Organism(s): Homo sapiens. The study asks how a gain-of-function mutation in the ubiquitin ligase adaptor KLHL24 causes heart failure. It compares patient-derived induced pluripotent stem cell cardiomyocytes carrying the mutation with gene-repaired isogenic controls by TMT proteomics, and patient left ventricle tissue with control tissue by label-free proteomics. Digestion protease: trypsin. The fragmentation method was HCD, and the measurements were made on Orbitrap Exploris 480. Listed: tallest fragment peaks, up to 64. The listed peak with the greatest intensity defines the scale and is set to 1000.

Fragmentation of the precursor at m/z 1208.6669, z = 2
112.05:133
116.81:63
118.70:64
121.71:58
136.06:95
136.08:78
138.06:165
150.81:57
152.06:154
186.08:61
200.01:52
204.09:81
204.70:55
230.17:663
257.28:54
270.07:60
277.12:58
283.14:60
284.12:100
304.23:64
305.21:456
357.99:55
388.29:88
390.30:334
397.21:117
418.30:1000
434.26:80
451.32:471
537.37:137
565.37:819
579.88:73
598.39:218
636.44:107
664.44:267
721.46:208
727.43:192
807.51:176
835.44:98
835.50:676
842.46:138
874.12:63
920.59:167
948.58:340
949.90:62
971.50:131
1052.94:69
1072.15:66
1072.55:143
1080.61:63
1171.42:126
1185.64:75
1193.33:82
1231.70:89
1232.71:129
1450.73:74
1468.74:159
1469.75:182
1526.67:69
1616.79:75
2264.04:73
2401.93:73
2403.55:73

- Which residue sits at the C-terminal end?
  It is lysine (K).

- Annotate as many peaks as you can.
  {"451.32": "y1 +K[TMTpro]", "598.39": "y2 +F", "727.43": "y3 +E", "842.46": "y4 +D", "971.50": "y5 +E", "1072.55": "y6 +T", "1185.64": "y7 +I", "1468.74": "y10 +PAD", "418.30": "b1 +[TMTpro]-L", "565.37": "b2 +F", "664.44": "b3 +V", "721.46": "b4 +G", "835.50": "b5 +N", "948.58": "b6 +L", "1231.70": "b9 +PAD", "1450.73": "y10-H2O", "390.30": "a1", "537.37": "a2", "636.44": "a3", "807.51": "a5", "920.59": "a6", "277.12": "internal EF", "284.12": "internal PAD", "397.21": "internal LPAD", "305.21": "intact tag", "1469.75": "y10 isotope"}

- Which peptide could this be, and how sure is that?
  [TMTpro]-LFVGNLPADITEDEFK[TMTpro] (99%)

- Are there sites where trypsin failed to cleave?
  The peptide contains none.

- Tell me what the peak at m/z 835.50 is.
  You are looking at b5 at m/z 835.50, which corresponds to the first 5 residues (LFVGN), charge 1+.

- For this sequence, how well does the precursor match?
  Expected m/z 1208.6664; deviation +0.4 ppm.

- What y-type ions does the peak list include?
  y1, y2, y3, y4, y5, y6, y7 and y10.